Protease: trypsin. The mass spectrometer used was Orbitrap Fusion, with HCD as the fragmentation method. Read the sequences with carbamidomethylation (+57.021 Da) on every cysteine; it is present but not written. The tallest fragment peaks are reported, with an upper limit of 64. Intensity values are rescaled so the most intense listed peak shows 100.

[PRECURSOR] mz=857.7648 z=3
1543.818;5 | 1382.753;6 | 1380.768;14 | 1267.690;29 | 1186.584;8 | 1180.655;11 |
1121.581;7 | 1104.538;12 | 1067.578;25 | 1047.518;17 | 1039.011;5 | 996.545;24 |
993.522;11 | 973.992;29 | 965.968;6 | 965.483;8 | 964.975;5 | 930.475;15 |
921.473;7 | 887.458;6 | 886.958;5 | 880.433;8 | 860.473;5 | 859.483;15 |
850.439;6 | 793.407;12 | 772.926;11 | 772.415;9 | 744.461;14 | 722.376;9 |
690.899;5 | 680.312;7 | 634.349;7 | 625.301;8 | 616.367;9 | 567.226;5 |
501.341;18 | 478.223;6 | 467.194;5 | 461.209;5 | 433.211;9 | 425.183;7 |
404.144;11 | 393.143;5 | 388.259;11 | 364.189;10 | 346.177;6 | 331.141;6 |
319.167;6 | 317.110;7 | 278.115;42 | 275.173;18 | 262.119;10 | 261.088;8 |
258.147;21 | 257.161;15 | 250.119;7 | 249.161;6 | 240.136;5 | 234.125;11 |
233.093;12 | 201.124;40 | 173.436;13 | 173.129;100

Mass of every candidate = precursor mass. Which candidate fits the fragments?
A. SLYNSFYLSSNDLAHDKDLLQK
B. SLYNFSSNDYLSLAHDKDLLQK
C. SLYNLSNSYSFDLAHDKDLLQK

Pick B, SLYNFSSNDYLSLAHDKDLLQK. Per candidate, the matched b and y ions number 15 for A, 24 for B and 14 for C.

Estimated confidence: 99%
Annotated peaks: 173.129 is a2+; 278.115 is int YN; 201.124 is b2+; 1267.690 is y11+; 973.992 is y17++; 1067.578 is y9+; 996.545 is y8+; 258.147 is y2-NH3+; 501.341 is y4+; 275.173 is y2+; 1047.518 is y18++; 930.475 is y16++; 257.161 is y2-H2O+; 859.483 is y7+; 744.461 is y6+; 1380.768 is y12+; 1104.538 is y19++; 1180.655 is y10+; 234.125 is int NF-CO; 388.259 is y3+; 364.189 is b3+; 262.119 is int NF; 772.415 is y13++; 616.367 is y5+; 965.483 is y17-NH3++; 625.301 is b5+; 317.110 is int SND; 425.183 is int YNF; 250.119 is int YN-CO; 634.349 is y11++; 921.473 is y16-H2O++; 478.223 is b4+; 887.458 is y15++ isotope; 346.177 is b3-H2O+; 461.209 is b4-NH3+; 690.899 is y12++; 1039.011 is y18-NH3++; 886.958 is y15++; 964.975 is y17-H2O++; 1543.818 is y13+